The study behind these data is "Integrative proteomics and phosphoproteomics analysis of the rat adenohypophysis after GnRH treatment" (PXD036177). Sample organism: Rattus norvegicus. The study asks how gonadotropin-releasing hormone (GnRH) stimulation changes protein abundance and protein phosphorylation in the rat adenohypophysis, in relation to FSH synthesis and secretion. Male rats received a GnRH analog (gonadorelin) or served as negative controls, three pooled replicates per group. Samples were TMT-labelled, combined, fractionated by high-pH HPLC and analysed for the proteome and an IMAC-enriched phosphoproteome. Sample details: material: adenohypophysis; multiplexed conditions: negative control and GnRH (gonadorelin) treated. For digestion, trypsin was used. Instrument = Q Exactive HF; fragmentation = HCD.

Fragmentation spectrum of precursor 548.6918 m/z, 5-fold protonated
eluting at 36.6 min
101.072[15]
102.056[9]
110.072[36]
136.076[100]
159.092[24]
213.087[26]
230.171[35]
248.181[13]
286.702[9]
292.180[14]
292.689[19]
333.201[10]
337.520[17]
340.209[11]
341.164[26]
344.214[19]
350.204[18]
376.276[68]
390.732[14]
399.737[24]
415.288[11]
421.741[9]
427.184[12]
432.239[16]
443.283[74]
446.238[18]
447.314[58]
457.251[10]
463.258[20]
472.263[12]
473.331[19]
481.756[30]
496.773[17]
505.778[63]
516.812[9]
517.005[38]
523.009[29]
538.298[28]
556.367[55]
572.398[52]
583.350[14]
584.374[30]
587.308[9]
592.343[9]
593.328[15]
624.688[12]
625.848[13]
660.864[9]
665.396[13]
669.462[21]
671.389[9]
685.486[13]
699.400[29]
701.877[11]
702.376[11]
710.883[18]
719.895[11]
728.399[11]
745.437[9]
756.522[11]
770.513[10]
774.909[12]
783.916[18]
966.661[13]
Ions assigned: 376.276 [y1 +K(+229.16)] | 447.314 [y2 +A] | 584.374 [y3 +H] | 292.689 [y3++] | 699.400 [y4 +N(+0.98)] | 350.204 [y4++] | 399.737 [y5++ +V] | 457.251 [y6++ +D] | 505.778 [y7++ +P] | 337.520 [y7+++] | 587.308 [y8++ +Y] | 344.214 [b1 +(+229.16)-N] | 443.283 [b2 +V] | 556.367 [b3 +I] | 625.848 [b9++] | 783.916 [b12++ +STQ] | 496.773 [y7-H2O++] | 710.883 [b11-H2O++] | 774.909 [b12-H2O++] | 415.288 [a2] | 213.087 [int(PD)] | 427.184 [int(PDVN(+0.98))] | 101.072 [Q immonium] | 110.072 [H immonium] | 136.076 [Y immonium] | 159.092 [W immonium] | 230.171 [intact tag]
Suggested sequence: (+229.16)-NVIIWGNHSSTQYPDVN(+0.98)HAK(+229.16)
Confidence: almost certain
Modified residues: a TMT 6/10/11-plex tag on the N-terminus, deamidation on N17 and a TMT 6/10/11-plex tag on K20
Molecular formula: C117[13C]8H189N31[15N]2O36
Calculated monoisotopic mass: 2738.4182 Da
Intensity explained: 58%
Cleavages seen: 12 of 19
Protein's organism: Rattus norvegicus
Neutral mass: 2738.423 Da